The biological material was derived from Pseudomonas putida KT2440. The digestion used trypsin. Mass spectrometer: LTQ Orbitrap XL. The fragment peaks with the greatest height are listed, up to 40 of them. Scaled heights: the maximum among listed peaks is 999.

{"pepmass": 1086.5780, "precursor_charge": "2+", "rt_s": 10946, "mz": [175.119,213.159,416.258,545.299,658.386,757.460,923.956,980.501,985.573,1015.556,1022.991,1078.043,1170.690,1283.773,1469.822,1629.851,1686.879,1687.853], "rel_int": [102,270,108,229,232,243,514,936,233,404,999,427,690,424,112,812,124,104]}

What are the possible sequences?
VLLC(+57.02)GC(+57.02)GELGKEVVIELQR [secure]

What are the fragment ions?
[(175.119, "y1"), (213.159, "b2"), (416.258, "y3"), (545.299, "y4"), (658.386, "y5"), (757.460, "y6"), (923.956, "y16++"), (980.501, "y17++"), (985.573, "y8"), (1170.690, "y10"), (1283.773, "y11"), (1469.822, "y13"), (1629.851, "y14"), (1686.879, "y15")]

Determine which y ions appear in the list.
y1, y3, y4, y5, y6, y8, y10, y11, y13, y14, y15, y16 and y17.

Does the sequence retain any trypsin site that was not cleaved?
The count is 1, after K11.